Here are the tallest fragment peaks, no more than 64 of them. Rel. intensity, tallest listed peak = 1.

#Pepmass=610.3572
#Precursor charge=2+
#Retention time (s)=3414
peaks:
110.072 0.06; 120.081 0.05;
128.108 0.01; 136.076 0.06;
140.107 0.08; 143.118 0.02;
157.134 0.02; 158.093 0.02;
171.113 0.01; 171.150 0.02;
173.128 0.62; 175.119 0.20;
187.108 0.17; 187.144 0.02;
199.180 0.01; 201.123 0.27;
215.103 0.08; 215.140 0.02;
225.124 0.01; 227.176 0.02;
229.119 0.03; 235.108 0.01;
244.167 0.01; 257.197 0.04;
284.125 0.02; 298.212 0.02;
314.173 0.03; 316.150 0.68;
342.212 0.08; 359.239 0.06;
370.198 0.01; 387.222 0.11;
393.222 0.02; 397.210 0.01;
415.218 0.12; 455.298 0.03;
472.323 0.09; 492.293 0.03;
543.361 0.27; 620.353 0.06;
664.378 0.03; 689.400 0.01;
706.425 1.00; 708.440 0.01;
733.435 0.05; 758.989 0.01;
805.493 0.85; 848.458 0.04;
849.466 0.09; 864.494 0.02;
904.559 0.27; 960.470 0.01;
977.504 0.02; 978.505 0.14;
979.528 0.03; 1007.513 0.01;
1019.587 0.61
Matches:
1) SLDVVYALK(prop)R, 0.90
Theoretical neutral mass: 1218.6972 Da | Mass error: +2.1 ppm | Intensity explained: 85% | Organism: Saccharomyces cerevisiae | Measured neutral mass: 1218.700 Da | Residues the ladder does not order: S1-L2
Ions assigned:
mz,ion
706.425,y5
805.493,y6
316.150,b3
173.128,a2
1019.587,y8
904.559,y7
201.123,b2
543.361,y4
175.119,y1
187.108,internal DV-CO
415.218,b4
387.222,a4
472.323,y3
215.103,internal DV
342.212,y2-NH3
359.239,y2
136.076,Y immonium
455.298,y3-NH3
314.173,internal DVV
229.119,internal LD
298.212,internal LK(prop)
158.093,y1-NH3
235.108,internal YA
397.210,b4-H2O
689.400,y5-NH3

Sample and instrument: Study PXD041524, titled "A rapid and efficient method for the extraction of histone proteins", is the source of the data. In terms of species, the sample is from Saccharomyces cerevisiae. Histones extracted with acidified ethanol and processed by filter-aided sample preparation; peptides separated on home-made C18 column, 56-min acetonitrile gradient, Easy nLC-1000 with Q Exactive HF, data-dependent top-15 HCD. Protein cleavage by trypsin. Instrument = Q Exactive HF.